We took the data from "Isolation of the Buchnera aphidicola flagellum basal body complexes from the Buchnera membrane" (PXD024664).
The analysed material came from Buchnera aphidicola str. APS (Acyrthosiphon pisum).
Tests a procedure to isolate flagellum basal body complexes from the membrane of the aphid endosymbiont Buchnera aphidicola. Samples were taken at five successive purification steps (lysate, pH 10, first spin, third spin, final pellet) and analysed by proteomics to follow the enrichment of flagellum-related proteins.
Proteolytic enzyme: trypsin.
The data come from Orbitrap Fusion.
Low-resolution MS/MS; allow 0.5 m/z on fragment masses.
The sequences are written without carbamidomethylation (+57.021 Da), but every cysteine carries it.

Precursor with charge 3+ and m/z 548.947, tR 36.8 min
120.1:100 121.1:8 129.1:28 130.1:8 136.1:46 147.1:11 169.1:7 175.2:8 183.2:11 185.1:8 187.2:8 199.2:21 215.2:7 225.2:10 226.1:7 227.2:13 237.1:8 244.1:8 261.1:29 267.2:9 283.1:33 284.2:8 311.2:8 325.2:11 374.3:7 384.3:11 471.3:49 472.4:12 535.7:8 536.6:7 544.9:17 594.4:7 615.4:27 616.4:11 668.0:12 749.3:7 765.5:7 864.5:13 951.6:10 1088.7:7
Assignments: imm. F 120.1 | y4 471.3 | imm. Y 136.1 | a2 283.1 | y2 261.1 | y1-H2O 129.1 | y9^2 544.9 | y7 864.5 | y11^2 668.0 | y4 isotope 472.4 | y1 147.1 | y8 951.6 | b2 311.2 | y9 1088.7 | y12^2 749.3 | y10^2 594.4 | y3 374.3
Match: FYFVHSYMVPINK, confident, 99%
Mods: none
Elemental formula: C81H113N17O18S
Calculated mass: 1643.8170 Da
Backbone bonds with an ion: 10 of 12
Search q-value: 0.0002
Protein match: Imidazole glycerol phosphate synthase subunit HisH (hisH, P57204)
Position in protein: 139-151
Measured neutral mass: 1643.819 Da
Residues whose order the peaks leave open: Y7-V9